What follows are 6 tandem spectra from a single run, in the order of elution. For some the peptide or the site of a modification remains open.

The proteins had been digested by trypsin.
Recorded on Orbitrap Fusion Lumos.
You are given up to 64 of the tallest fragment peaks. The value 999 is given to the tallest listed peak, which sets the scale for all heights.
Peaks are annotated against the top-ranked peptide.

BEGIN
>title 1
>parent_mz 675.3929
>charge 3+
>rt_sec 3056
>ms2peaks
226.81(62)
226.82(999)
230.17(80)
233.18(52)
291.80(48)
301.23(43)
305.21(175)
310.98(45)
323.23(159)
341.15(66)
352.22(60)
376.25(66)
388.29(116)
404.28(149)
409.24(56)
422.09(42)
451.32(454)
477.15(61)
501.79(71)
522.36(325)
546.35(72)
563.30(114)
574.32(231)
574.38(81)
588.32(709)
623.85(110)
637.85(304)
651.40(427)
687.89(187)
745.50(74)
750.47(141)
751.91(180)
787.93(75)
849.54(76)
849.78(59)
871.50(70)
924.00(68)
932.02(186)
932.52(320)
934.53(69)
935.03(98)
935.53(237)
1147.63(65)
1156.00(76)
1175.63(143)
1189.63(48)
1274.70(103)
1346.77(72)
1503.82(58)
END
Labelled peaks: y(1) +K[+304.2071] = 451.32, y(2) +A = 522.36, y(3) +E = 651.40, y(4) +V = 750.47, y(5) +V = 849.54, b(3)^2+ +[+304.2071]-RIQ[+0.9840] = 352.22, b(4)^2+ +N = 409.24, b(8) = 1175.63, b(8)^2+ = 588.32, b(9) +V = 1274.70, b(9)^2+ = 637.85, b(11)^2+ +VE = 751.91, b(5)-NH3 = 871.50, tag ion = 305.21
Peptide call: [+304.2071]-RIQ[+0.9840]NAGTEVVEAK[+304.2071] [likely]; else [+304.2071]-RIQN[+0.9840]AGTEVVEAK[+304.2071] [unlikely]

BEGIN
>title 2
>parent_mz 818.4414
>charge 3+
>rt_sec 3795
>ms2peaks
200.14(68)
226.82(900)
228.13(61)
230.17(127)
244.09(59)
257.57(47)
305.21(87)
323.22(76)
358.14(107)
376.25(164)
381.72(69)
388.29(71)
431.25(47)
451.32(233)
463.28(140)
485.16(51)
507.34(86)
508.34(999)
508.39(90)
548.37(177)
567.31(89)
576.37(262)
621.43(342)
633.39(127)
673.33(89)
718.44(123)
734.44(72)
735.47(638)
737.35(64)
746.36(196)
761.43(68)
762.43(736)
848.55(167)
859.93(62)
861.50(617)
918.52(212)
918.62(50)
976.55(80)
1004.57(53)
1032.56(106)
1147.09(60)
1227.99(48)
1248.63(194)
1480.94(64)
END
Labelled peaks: y(1) +K[+304.2071] = 451.32, y(2) +G = 508.34, y(3) +L = 621.43, y(4) +N = 735.47, y(5) +I = 848.55, b(1) +[+304.2071]-A = 376.25, b(2) +S = 463.28, b(3) +I = 576.37, b(4) +G = 633.39, b(5) +Q[+0.9840] = 762.43, b(6) +V = 861.50, b(7) +G = 918.52, b(8) +N = 1032.56, b(10) +TD = 1248.63, y(4)-NH3 = 718.44, a(3) = 548.37, a(5) = 734.44, a(8) = 1004.57, NI-CO internal = 200.14, NI internal = 228.13, NE internal = 244.09, NEN internal = 358.14, tag ion = 305.21
Peptide call: [+304.2071]-ASIGQ[+0.9840]VGNTDNENINLGK[+304.2071] [confident]
Modifications: a TMTpro tag on the N-terminus, deamidation on Q5 and a TMTpro tag on K18
Molecular formula: C91[13C]14H175N25[15N]4O37

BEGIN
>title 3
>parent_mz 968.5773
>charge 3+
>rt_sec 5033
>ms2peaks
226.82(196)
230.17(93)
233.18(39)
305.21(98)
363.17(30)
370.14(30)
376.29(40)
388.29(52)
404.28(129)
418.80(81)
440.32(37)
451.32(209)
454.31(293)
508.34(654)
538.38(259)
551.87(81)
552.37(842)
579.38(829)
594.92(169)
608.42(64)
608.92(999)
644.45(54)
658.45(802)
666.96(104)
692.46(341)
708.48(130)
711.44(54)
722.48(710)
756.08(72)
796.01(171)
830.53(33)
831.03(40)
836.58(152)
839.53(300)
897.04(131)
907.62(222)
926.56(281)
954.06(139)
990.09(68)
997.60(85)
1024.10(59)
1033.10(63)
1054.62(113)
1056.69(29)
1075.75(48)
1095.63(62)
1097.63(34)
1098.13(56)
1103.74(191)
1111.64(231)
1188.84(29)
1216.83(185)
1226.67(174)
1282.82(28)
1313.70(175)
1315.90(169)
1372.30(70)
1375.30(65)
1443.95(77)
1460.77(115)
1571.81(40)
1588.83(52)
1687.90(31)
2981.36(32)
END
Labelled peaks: y(1) +K[+304.2071] = 451.32, y(2) +G = 508.34, y(3) +A = 579.38, y(4) +I = 692.46, y(5) +F = 839.53, y(6) +S = 926.56, y(7) +A = 997.60, y(8) +G = 1054.62, y(9) +G = 1111.64, y(10) +N[+0.9840] = 1226.67, y(11) +S = 1313.70, y(12) +F = 1460.77, y(13) +Q = 1588.83, y(14) +V = 1687.90, b(1) +[+304.2071]-V = 404.28, b(2) +K[+304.2071] = 836.58, b(2)^2+ = 418.80, b(3) +A = 907.62, b(3)^2+ = 454.31, b(5) +PV = 1103.74, b(5)^2+ = 552.37, b(6) +I = 1216.83, b(6)^2+ = 608.92, b(7) +V = 1315.90, b(7)^2+ = 658.45, b(8) +Q = 1443.95, b(8)^2+ = 722.48, b(9)^2+ +F = 796.01, b(11)^2+ +SN[+0.9840] = 897.04, b(13)^2+ +GG = 954.06, b(15)^2+ +AS = 1033.10, y(13)-NH3 = 1571.81, b(10)-H2O^2+ = 830.53, b(15)-H2O^2+ = 1024.10, b(16)-H2O^2+ = 1097.63, b(16)-NH3^2+ = 1098.13, a(1) = 376.29, a(5) = 1075.75, a(6) = 1188.84, QFS internal = 363.17, tag ion = 305.21, b(10)-H2O^2+ isotope = 831.03
Peptide call: [+304.2071]-VK[+304.2071]APVIVQFSN[+0.9840]GGASFIAGK[+304.2071] [confident]
Modifications: a TMTpro tag on the N-terminus, a TMTpro tag on K2, deamidation on N11 and a TMTpro tag on K20
Molecular formula: C116[13C]21H222N26[15N]6O35

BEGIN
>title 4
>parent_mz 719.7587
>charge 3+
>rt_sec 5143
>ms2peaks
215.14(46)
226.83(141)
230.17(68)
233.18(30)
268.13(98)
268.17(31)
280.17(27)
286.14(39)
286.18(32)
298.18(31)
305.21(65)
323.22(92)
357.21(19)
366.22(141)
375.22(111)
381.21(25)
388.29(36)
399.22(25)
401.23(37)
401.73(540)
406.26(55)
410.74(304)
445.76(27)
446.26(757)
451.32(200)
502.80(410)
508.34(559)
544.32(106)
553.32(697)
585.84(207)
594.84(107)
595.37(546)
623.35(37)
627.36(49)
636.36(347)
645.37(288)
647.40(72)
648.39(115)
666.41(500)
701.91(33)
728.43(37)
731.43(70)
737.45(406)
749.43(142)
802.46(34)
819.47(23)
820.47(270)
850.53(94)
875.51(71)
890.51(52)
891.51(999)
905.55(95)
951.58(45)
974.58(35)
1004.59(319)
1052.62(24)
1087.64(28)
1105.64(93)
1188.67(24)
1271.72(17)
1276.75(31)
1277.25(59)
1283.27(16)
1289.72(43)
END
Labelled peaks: y(1) +K[+304.2071] = 451.32, y(2) +G = 508.34, y(3) +S = 595.37, y(4) +A = 666.41, y(5) +A = 737.45, y(6) +L = 850.53, y(7) +T = 951.58, y(8) +T = 1052.62, b(1) +[+304.2071]-T = 406.26, b(3) +T[+27.9949]L = 648.39, b(4) +T = 749.43, b(5) +A = 820.47, b(6) +A = 891.51, b(7) +I = 1004.59, b(8) +T = 1105.64, b(4)-H2O = 731.43, b(5)-H2O = 802.46, b(8)-H2O = 1087.64, b(9)-H2O = 1188.67, b(10)-H2O = 1289.72, LT internal = 215.14, LTA-H2O internal = 268.17, LTA internal = 286.18, LTAA internal = 357.21, tag ion = 305.21
Peptide call: [+304.2071]-TT[+27.9949]LTAAITTTLAASGK[+304.2071] [possible]; else [+304.2071]-TTLT[+27.9949]AAITTTLAASGK[+304.2071] [unlikely]

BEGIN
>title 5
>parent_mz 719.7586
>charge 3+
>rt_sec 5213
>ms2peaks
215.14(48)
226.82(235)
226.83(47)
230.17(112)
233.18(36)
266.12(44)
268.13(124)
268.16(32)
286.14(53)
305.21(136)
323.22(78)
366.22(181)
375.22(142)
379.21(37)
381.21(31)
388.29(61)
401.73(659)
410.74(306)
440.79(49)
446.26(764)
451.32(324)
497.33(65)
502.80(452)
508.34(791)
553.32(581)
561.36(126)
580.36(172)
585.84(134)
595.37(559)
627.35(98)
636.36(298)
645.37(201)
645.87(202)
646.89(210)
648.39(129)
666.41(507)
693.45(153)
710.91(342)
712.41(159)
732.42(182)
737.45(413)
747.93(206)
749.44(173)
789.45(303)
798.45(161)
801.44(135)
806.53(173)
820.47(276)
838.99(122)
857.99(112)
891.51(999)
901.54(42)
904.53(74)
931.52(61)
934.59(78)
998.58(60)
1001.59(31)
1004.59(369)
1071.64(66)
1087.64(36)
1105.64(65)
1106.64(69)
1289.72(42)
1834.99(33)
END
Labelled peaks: y(1) +K[+304.2071] = 451.32, y(2) +G = 508.34, y(3) +S = 595.37, y(4) +A = 666.41, y(5) +A = 737.45, b(3) +[+304.2071]-T[+27.9949]TL = 648.39, b(4) +T = 749.44, b(5) +A = 820.47, b(6) +A = 891.51, b(7) +I = 1004.59, b(8) +T = 1105.64, b(8)-H2O = 1087.64, b(10)-H2O = 1289.72, tag ion = 305.21, b(8) isotope = 1106.64
Peptide call: [+304.2071]-T[+27.9949]TLTAAITTTLAASGK[+304.2071] [possible]; else [+304.2071]-TT[+27.9949]LTAAITTTLAASGK[+304.2071] [possible]

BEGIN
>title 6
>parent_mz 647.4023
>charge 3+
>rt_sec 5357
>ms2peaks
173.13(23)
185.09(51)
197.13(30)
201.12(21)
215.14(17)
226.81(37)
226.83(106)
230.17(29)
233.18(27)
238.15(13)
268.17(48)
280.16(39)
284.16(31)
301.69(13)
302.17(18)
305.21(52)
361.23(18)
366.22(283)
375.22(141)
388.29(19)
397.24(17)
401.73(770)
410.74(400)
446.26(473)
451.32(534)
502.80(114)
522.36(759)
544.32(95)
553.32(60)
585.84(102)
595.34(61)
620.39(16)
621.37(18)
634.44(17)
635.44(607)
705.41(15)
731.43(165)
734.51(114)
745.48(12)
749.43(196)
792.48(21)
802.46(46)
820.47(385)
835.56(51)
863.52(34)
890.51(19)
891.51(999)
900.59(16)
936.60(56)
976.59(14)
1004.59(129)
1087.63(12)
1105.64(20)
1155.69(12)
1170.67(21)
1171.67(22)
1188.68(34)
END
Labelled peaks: y(1) +K[+304.2071] = 451.32, y(2) +A = 522.36, y(3) +L = 635.44, y(4) +V = 734.51, y(5) +T = 835.56, y(6) +T = 936.60, b(3) +[+304.2071]-TTL = 620.39, b(4) +T[+27.9949] = 749.43, b(5) +A = 820.47, b(6) +A = 891.51, b(7) +I = 1004.59, b(8) +T = 1105.64, b(4)-H2O = 731.43, b(5)-H2O = 802.46, b(8)-H2O = 1087.63, b(9)-H2O = 1188.68, a(5) = 792.48, a(6) = 863.52, TV-CO internal = 173.13, TL-H2O internal = 197.13, TV internal = 201.12, TL internal = 215.14, TTV-H2O internal = 284.16, TTV internal = 302.17, tag ion = 305.21
Peptide call: [+304.2071]-TTLT[+27.9949]AAITTVLAK[+304.2071] [likely]